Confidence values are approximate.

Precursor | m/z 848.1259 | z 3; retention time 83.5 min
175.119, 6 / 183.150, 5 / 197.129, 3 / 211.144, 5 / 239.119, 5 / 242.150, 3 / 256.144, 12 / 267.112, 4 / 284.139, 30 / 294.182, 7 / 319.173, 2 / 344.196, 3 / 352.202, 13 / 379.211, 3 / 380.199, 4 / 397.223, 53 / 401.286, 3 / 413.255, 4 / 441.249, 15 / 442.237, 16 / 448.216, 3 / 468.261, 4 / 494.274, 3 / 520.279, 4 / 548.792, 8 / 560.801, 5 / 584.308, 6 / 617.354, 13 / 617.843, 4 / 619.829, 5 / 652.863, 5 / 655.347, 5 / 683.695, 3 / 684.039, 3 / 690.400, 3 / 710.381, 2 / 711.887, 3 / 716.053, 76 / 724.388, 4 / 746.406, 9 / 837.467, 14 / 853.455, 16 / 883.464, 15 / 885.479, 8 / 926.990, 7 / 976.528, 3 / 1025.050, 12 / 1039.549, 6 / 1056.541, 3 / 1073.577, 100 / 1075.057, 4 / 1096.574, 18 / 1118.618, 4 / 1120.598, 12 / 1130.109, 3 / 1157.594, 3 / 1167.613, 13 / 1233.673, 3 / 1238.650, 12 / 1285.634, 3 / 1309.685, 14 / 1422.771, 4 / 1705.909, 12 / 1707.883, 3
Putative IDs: {"WPIPPVFPWLAAAGGVHESELLR": "almost certain, 99%"}
Elemental formula: C123H180N30O29; Backbone bonds with an ion: 16 of 22; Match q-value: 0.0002; Taxon: Psylliodes chrysocephalus; Order not fixed by the main ion series: W1-P2, P8-W9, G15-V16, E18-E20
Marked peaks: {"175.119": "y1", "401.286": "y3", "746.406": "y6", "883.464": "y7", "442.237": "y7 2+", "1039.549": "y9", "520.279": "y9 2+", "1096.574": "y10", "548.792": "y10 2+", "1167.613": "y11", "584.308": "y11 2+", "1238.650": "y12", "619.829": "y12 2+", "1309.685": "y13", "655.347": "y13 2+", "1422.771": "y14", "711.887": "y14 2+", "1705.909": "y16", "853.455": "y16 2+", "926.990": "y17 2+", "976.528": "y18 2+", "1025.050": "y19 2+", "1073.577": "y20 2+", "716.053": "y20 3+", "1130.109": "y21 2+", "284.139": "b2", "397.223": "b3", "494.274": "b4", "690.400": "b6", "837.467": "b7", "1120.598": "b9", "1233.673": "b10", "379.211": "b3-H2O", "256.144": "a2", "183.150": "internal-PI-CO", "197.129": "internal-PV", "211.144": "internal-PI", "294.182": "internal-PPV", "344.196": "internal-PVF", "441.249": "internal-PPVF", "468.261": "internal-PWLA"}

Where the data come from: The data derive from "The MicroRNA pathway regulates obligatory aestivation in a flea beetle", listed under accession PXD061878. The biological source of the sample is Psylliodes chrysocephalus. The sample: material: whole body, adult females (pool of 4). The peptides come from proteins digested with trypsin. MS instrument: Q Exactive | fragmentation: HCD.